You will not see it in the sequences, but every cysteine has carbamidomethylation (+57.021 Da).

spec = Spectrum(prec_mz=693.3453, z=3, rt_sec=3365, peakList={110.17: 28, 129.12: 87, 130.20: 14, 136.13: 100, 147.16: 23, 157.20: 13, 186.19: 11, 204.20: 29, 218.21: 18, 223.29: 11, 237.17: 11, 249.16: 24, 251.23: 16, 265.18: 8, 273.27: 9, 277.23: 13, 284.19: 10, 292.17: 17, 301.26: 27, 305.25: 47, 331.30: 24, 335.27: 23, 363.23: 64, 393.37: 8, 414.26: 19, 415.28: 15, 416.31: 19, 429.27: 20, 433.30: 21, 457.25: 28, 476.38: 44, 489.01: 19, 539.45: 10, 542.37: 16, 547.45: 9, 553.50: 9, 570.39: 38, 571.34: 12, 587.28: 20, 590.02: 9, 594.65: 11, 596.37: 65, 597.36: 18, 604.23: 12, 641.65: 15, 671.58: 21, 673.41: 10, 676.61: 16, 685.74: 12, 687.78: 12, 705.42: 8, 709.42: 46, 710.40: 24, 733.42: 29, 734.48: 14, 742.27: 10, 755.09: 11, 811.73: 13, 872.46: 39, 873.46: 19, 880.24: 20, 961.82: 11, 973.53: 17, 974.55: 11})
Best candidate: GVYHLYKDETYLYQTGK (prob. 0.99)
Modified residues: none | Formula: C97H140N22O29 | Matched intensity: 63% | Bond coverage: 14 of 16 | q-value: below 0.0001 | Measured neutral mass: 2077.014 Da
Peak labels:
ion	m/z
imm. Y	136.13
a2 or y1-H2O	129.12
y5	596.37
y3	305.25
y6	709.42
y7	872.46
b5	570.39
y2	204.20
b6	733.42
b4	457.25
imm. H	110.17
y6 iso1	710.40
y1	147.16
y4	433.30
a4	429.27
y14 2+	880.24
y7 iso1	873.46
b8 2+	489.01
y4-NH3	416.31
y5 iso1	597.36
y8	973.53
a3	292.17
a5	542.37
b6 iso1	734.48
b2	157.20
y13 2+	811.73
b5 iso1	571.34
y15 2+	961.82
y2-H2O	186.19
y8 iso1	974.55
y12 2+	755.09
y11 2+	673.41
b9 2+	553.50
a6	705.42

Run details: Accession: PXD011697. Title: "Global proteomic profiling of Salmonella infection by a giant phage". Experimental condition: organism: Salmonella enterica serovar Typhimurium; material: cells; medium: M9CA medium with glucose. Protease for the digest: trypsin. Instrument for these spectra: Orbitrap Fusion Lumos. MS2 resolution: low (0.5 m/z tolerance).